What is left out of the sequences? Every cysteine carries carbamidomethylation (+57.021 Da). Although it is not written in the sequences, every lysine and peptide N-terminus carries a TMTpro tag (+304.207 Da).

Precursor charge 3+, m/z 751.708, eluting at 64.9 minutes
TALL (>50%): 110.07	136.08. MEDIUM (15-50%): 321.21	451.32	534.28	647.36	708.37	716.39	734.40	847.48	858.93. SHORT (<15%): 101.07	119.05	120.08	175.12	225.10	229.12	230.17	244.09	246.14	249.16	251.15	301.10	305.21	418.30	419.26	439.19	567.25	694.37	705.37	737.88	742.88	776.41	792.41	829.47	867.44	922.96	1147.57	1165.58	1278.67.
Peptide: NDLSICGTLHSVDQYLN (99%)
Modifications: only the fixed ones
Calculated mass: 2252.1068 Da
Share of listed intensity explained: 77%
Bond coverage: 11 of 16
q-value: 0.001
Protein: U6 snRNA-associated Sm-like protein LSm2 (LSM2, Q9Y333)
Protein's organism: Homo sapiens
Neutral mass: 2252.102 Da
Residues the ladder does not order: C6-T8, S11-D13, L16-N17
Assigned peaks:
y2 +LN	246.14
b1 +N	419.26
b2 +D	534.28
b3 +L	647.36
b4 +S	734.40
b5 +I	847.48
b8 +CGT	1165.58
b9 +L	1278.67
b10++ +H	708.37
b13++ +SVD	858.93
b14++ +Q	922.96
y2-NH3	229.12
b4-H2O	716.39
b5-H2O	829.47
b8-H2O	1147.57
b11-H2O++	742.88
b12-H2O++	792.41
internal-HS	225.10
internal-DQ	244.09
internal-LH	251.15
internal-HSVD	439.19
imm(Q)	101.07
imm(H)	110.07
imm(Y)	136.08
tag ion	305.21

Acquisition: Taxonomy: Homo sapiens. Sample conditions: strain: PC3; fraction: 8. The protease used was trypsin. Run on Q Exactive, fragmented with HCD.